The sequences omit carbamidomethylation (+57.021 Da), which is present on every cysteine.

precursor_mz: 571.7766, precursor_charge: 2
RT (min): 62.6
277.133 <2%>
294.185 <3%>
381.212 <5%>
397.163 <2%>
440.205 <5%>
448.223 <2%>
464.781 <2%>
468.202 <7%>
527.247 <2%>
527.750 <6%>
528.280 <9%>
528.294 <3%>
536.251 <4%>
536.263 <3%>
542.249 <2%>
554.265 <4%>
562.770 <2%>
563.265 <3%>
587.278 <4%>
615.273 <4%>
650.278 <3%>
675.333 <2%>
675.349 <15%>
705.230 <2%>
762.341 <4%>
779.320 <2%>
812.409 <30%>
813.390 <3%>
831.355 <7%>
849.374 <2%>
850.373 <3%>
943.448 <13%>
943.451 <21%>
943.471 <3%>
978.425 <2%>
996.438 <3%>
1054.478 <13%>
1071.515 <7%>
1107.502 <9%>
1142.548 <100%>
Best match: AQMHFFSFK, probability 99%
Modified residues: none
Elemental formula: C55H75N13O12S
Calculated monoisotopic mass: 1141.5379 Da
Mass error: +0.7 ppm
Explained intensity: 81%
Bond coverage: 8 of 8
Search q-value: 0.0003
Observed mass: 1141.539 Da
Order taken from the database: none
Fragment annotation:
  294.185 y2
  381.212 y3
  397.163 int QMH
  440.205 a4
  468.202 b4
  527.247 y8-H2O++
  527.750 y8-NH3++
  528.280 y4
  536.263 y8++
  562.770 precursor-H2O++
  563.265 precursor-NH3++
  587.278 a5
  615.273 b5
  675.349 y5
  762.341 b6
  812.409 y6
  831.355 b7-H2O
  849.374 b7
  943.451 y7
  978.425 b8-H2O
  996.438 b8
  1054.478 y8-NH3
  1071.515 y8
  1142.548 precursor

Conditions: The protein sample was treated with trypsin for digestion. The experiment used timsTOF HT as its mass spectrometer.